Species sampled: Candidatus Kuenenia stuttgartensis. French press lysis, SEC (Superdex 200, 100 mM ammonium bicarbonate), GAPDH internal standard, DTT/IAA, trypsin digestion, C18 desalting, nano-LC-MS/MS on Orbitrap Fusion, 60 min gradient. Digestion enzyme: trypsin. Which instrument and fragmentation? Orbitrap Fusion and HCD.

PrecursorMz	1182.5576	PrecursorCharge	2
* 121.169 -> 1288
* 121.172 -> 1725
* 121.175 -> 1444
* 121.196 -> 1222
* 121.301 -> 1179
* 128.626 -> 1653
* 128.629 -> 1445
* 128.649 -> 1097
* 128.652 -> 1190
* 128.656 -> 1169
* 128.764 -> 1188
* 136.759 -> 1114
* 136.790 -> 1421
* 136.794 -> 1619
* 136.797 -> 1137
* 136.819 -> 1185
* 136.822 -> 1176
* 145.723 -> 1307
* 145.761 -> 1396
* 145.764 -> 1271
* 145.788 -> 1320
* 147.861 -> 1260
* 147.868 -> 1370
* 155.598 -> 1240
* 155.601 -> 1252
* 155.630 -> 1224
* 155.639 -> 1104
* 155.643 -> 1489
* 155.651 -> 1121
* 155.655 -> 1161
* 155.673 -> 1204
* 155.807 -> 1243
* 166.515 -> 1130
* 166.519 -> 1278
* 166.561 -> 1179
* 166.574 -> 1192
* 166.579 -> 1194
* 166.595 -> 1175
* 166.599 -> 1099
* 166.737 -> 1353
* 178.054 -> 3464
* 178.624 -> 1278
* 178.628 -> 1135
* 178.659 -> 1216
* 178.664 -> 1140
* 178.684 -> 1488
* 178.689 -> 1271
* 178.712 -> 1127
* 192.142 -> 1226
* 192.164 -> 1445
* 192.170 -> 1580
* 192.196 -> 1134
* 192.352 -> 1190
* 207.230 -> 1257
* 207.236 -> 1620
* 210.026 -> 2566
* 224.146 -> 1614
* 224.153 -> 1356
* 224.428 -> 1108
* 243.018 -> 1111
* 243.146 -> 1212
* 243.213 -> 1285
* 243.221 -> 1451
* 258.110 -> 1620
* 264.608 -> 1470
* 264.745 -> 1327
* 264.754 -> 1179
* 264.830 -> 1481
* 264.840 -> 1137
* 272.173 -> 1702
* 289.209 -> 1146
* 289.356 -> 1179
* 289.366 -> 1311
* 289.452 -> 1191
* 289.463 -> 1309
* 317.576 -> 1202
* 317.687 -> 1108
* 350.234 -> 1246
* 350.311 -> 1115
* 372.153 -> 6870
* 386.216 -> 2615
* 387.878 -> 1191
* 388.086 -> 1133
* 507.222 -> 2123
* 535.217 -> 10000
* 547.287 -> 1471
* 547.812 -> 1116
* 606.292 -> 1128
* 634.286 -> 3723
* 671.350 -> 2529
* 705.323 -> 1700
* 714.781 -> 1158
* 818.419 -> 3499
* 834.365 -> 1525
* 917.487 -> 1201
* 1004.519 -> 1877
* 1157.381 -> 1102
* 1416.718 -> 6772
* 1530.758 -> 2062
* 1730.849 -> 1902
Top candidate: [Carbamidomethyl]-AENYVAENPSDLSVFGLDNPR
How sure: moderate
Marked peaks: 258.110 = b2+ | 272.173 = y2+ | 372.153 = b3+ | 386.216 = y3+ | 507.222 = a4+ | 535.217 = b4+ | 606.292 = a5+ | 634.286 = b5+ | 671.350 = y6+ | 705.323 = b6+ | 818.419 = y7+ | 834.365 = b7+ | 917.487 = y8+ | 1004.519 = y9+ | 1416.718 = y13+ | 1530.758 = y14+ | 1730.849 = y16+